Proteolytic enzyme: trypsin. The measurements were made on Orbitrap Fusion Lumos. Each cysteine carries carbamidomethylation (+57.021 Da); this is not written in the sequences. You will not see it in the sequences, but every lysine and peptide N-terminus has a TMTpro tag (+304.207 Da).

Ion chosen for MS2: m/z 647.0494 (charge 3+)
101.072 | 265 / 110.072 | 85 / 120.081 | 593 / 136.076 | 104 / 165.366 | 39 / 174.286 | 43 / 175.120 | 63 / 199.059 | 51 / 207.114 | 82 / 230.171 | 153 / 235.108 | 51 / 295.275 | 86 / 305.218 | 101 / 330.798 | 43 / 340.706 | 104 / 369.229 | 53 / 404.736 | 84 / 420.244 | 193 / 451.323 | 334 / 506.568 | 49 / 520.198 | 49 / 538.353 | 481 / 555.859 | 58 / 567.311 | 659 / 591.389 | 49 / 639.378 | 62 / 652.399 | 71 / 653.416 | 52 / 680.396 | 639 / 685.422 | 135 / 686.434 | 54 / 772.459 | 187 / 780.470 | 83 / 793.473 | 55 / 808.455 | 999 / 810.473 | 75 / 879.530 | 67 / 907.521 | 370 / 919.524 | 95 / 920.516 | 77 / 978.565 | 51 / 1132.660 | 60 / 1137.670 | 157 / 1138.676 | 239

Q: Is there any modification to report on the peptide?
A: No reportable modification.

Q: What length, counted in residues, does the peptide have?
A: It has 11 residues.

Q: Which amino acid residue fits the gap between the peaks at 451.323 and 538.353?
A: With a residue mass of 87.032, serine (S) matches the gap of 87.030.

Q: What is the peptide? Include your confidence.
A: {"DFLQVIFSFSK": "almost certain, 99%"}

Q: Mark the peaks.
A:
ion	m/z
imm(Q)	101.072
imm(F)	120.081
internal-FS-CO	207.114
internal-FS	235.108
b1	420.244
y1	451.323
y2	538.353
b2	567.311
a3	652.399
b3	680.396
y3	685.422
y4	772.459
b4	808.455
a5	879.530
b5	907.521
y5	919.524